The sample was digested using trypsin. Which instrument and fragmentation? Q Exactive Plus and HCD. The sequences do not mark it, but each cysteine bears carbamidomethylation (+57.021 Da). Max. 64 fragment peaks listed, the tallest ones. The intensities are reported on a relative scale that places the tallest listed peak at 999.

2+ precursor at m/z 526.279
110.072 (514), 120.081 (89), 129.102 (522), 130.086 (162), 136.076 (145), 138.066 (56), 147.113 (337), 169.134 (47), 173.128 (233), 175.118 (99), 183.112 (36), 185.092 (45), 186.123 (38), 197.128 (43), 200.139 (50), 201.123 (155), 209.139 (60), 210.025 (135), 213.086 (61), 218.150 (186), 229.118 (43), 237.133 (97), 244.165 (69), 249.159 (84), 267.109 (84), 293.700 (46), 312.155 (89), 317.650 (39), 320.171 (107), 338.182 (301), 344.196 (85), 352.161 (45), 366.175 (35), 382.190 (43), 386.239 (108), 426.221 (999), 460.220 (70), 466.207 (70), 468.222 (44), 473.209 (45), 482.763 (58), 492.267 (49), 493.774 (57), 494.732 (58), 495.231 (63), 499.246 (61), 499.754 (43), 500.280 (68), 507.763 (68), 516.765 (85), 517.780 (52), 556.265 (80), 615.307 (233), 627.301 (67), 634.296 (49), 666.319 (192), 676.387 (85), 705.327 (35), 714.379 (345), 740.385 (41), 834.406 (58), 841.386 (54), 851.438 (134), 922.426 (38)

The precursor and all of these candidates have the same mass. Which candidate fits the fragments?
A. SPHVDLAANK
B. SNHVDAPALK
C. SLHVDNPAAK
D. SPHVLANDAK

SLHVDNPAAK (C).

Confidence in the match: very strong, 99%
Annotation: 147.113 y1, 218.150 y2, 386.239 y4, 500.280 y5, 615.307 y6, 714.379 y7, 851.438 y8, 426.221 y8++, 482.763 y9++, 201.123 b2, 338.182 b3, 666.319 b6, 382.190 b7++, 834.406 b8, 129.102 y1-H2O, 130.086 y1-NH3, 200.139 y2-H2O, 183.112 b2-H2O, 320.171 b3-H2O, 173.128 a2, 209.139 internal HV-CO, 237.133 internal HV, 352.161 internal HVD, 466.207 internal HVDN, 110.072 imm H